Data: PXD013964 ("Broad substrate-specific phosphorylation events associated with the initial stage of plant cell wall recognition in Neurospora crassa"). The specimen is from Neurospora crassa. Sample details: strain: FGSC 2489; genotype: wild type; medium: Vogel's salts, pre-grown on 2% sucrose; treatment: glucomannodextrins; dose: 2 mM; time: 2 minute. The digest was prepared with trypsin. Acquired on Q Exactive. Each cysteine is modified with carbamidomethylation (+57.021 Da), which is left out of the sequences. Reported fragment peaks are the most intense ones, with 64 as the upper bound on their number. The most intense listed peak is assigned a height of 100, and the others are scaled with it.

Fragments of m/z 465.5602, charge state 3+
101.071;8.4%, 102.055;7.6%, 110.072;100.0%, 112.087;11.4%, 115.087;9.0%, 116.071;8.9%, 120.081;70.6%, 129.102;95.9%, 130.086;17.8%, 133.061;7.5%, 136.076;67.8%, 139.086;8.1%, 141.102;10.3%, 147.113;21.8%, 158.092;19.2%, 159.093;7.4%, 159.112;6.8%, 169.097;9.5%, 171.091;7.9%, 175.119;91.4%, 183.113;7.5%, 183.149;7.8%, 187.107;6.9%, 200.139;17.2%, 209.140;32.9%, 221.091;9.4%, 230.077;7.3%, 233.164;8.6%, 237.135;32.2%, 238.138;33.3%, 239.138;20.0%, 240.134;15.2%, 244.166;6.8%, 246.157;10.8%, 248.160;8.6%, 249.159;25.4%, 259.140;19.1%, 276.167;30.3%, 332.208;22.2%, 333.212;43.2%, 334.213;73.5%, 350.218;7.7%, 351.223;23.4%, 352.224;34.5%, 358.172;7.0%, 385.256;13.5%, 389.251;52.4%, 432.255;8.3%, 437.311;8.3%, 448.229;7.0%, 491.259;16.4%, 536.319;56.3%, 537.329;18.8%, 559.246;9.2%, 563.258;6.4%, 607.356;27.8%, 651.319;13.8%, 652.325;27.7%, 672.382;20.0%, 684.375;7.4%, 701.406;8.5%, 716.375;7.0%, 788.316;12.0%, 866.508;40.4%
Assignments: 175.119 -> y1 +R, 276.167 -> y2 +T, 389.251 -> y3 +I, 536.319 -> y4 +F, 607.356 -> y5 +A, 358.172 -> b3 +KND, 559.246 -> b5 +SN, 788.316 -> b7 +ND, 158.092 -> y1-NH3, 259.140 -> y2-NH3, 112.087 -> imm(R-NH3), 120.081 -> imm(F)
Assignment: KNDSNNDAFITR (99%)
Formula: C57H91N19O22
Intensity explained: 28%
Bonds covered: 7 of 11
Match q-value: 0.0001
Organism: Neurospora crassa
Precursor neutral mass: 1393.659 Da